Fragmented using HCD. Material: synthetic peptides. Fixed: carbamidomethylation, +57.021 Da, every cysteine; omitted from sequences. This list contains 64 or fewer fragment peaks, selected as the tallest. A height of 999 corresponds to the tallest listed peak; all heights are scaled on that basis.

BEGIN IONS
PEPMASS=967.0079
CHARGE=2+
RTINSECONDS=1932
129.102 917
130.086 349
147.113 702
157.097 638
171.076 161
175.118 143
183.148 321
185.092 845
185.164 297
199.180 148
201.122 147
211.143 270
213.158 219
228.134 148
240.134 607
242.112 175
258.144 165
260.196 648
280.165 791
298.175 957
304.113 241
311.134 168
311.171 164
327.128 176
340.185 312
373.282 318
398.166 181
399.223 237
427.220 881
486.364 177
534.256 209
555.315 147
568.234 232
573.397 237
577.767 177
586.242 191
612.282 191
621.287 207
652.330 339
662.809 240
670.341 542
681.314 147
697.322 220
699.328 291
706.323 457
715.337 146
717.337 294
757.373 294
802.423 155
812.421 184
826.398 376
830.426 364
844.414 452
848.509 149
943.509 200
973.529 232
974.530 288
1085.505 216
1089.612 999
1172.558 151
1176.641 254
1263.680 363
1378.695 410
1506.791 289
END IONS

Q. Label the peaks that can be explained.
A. 1089.612: y11, 298.175: b3, 129.102: y1-H2O, 427.220: b4, 185.092: b2, 280.165: b3-H2O, 147.113: y1, 260.196: y2, 157.097: a2, 240.134: int(EK-H2O), 670.341: b6, 844.414: b8, 1378.695: y14, 826.398: b8-H2O, 1263.680: y13, 130.086: y1-NH3, 652.330: b6-H2O, 183.148: int(PL-CO), 373.282: y3, 340.185: int(PLE), 757.373: b7, 1506.791: y15, 211.143: int(PL), 1176.641: y12, 573.397: y5, 399.223: a4, 1085.505: b11, 534.256: b11-H2O²⁺, 621.287: b13-H2O²⁺, 577.767: b12-H2O²⁺, 486.364: y4, 242.112: int(SPG), 258.144: int(EK), 1172.558: b12, 848.509: y8, 555.315: b5, 201.122: int(SL), 715.337: b15-H2O²⁺

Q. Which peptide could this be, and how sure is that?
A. SPLEKDSSPGSSSTSLLIK
Assignment confidence: 99%

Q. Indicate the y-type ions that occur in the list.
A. y1, y2, y3, y4, y5, y8, y11, y12, y13, y14 and y15.

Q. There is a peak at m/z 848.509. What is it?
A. m/z 848.509: y8, the last 8 residues (SSTSLLIK), charge 1+.

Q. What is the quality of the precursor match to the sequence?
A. m/z (calc) = 967.0099; error = -2.0 ppm.

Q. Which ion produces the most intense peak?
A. The peak at m/z 1089.612 is y11: the last 11 residues (PGSSSTSLLIK), charge 1+.